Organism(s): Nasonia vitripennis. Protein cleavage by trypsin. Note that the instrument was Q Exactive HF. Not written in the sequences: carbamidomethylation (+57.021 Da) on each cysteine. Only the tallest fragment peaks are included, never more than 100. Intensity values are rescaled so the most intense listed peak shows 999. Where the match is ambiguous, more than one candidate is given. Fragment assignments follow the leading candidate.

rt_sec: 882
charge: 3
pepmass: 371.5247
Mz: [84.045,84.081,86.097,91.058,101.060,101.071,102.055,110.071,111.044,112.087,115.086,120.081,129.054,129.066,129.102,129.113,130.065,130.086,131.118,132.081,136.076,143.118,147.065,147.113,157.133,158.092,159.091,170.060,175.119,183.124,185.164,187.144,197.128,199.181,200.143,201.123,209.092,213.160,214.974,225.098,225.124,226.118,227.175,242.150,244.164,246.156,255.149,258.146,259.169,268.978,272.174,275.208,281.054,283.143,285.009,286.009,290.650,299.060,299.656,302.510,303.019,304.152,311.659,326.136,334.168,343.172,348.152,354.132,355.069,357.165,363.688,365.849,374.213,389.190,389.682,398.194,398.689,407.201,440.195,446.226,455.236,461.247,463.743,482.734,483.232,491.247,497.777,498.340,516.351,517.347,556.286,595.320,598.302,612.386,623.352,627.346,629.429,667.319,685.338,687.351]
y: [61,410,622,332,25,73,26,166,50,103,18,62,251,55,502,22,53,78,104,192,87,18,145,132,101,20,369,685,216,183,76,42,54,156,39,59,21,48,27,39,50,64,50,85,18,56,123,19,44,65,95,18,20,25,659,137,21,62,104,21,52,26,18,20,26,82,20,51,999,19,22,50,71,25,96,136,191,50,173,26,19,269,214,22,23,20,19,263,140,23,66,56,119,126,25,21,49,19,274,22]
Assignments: y1 (175.119), y2 (246.156), y3 (374.213), y4 (461.247), y5 (598.302), y5++ (299.656), y6 (685.338), y6++ (343.172), y7++ (407.201), y8++ (463.743), y1-NH3 (158.092), y5-H2O++ (290.650), y6-H2O (667.319), y6-H2O++ (334.168), y7-H2O++ (398.194), y7-NH3++ (398.689), a2 (272.174), parent-NH3+++ (365.849), Imm-Q-NH3 (84.045), Imm-L/I (86.097), Imm-Q (101.071), Imm-H (110.071), Imm-R-NH3 (112.087), Imm-R (129.113), Imm-W (159.091)
Sequences that fit:
#1 WLQSHSQAR | 0.99
Mods: none; Formula: C48H73N17O14; Precursor mass error: -0.0 ppm; Explained intensity: 30%; From protein: Dipeptidyl peptidase 3 (100117644, A0A7M7H393); Position in protein: 616-624; Taxon: Nasonia vitripennis; Precursor neutral mass: 1111.552 Da